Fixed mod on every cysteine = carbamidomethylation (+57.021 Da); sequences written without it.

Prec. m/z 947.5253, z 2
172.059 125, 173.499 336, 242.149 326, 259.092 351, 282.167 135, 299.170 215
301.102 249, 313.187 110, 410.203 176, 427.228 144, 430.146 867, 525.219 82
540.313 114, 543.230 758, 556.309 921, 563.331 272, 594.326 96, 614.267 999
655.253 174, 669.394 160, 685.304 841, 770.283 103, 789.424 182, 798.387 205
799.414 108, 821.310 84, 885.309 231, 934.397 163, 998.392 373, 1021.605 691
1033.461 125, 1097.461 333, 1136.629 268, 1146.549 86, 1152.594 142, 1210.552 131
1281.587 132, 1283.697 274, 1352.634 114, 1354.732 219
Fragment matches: 556.309 = y6; 669.394 = y7; 1021.605 = y11; 1136.629 = y12; 1283.697 = y13; 1354.732 = y14; 242.149 = b2; 313.187 = b3; 427.228 = b4; 540.313 = b5; 410.203 = b4-NH3; 594.326 = b6-NH3; 299.170 = ANL internal
First choice: LQANLAFDPAALLPGASPK
ID confidence: 99%
Modified residues: none
Calculated mass: 1893.0360 Da
Precursor error: +0.0 ppm
Share of listed intensity explained: 33%
Cleavages seen: 9 of 18
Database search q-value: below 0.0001
Species: Mus musculus
Neutral mass: 1893.036 Da
Order not shown by the fragments: L1-Q2, P9-L12, P14-K19

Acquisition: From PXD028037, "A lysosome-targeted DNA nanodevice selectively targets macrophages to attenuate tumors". Derived from Mus musculus. The proteins had been digested by trypsin. The instrument in this experiment was Orbitrap Fusion Lumos; ions were fragmented by HCD.